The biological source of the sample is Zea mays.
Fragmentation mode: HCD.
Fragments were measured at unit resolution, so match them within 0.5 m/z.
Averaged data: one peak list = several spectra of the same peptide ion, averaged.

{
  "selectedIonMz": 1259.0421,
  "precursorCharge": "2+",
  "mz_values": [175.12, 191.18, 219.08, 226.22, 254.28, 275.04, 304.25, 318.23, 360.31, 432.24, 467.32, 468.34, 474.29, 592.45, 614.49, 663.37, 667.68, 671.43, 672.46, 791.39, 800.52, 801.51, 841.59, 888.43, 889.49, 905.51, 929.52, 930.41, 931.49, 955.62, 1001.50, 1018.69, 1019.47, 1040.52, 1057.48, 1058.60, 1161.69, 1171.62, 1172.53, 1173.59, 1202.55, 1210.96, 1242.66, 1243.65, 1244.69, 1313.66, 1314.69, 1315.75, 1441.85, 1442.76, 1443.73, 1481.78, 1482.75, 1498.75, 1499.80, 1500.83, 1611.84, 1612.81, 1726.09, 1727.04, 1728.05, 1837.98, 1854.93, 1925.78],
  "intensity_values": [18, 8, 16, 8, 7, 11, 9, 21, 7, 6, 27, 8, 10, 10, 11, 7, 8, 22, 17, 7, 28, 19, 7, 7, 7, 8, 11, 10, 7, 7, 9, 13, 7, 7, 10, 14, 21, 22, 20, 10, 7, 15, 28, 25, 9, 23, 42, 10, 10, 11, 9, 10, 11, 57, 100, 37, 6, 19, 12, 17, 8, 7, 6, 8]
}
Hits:
  M[+15.9949]AVNC[+57.0215]AQNIGQAAN[+0.9840]QEEGFYER 40%
  M[+15.9949]AVNC[+57.0215]AQNIGQ[+0.9840]AANQEEGFYER 25%
  M[+15.9949]AVNC[+57.0215]AQNIGQAANQ[+0.9840]EEGFYER 25%
  M[+15.9949]AVNC[+57.0215]AQN[+0.9840]IGQAANQEEGFYER 5%
Same sequence; the site is what is uncertain.
Matched peaks, assuming the first: y1 (175.12), a2 (191.18), b2 (219.08), y2 (304.25), b3 (318.23), b4 (432.24), y3 (467.32), y3+i (468.34), b5 (592.45), y4 (614.49), b6 (663.37), y5 (671.43), b7 (791.39), y6 (800.52), b8-NH3 (888.43), b8 (905.51), y7 (929.52), b9-NH3 (1001.50), b9 (1018.69), y8-NH3 (1040.52), y8 or b10-H2O (1057.48), b10-NH3 (1058.60), y11 (1314.69), y11+i (1315.75), y12 (1442.76), y13-H2O (1481.78), y13-NH3 (1482.75), y13 (1499.80), y13+i (1500.83), y14 (1612.81), y15 (1727.04), y15+i (1728.05), y16-NH3 (1837.98), y16 (1854.93), y17 (1925.78)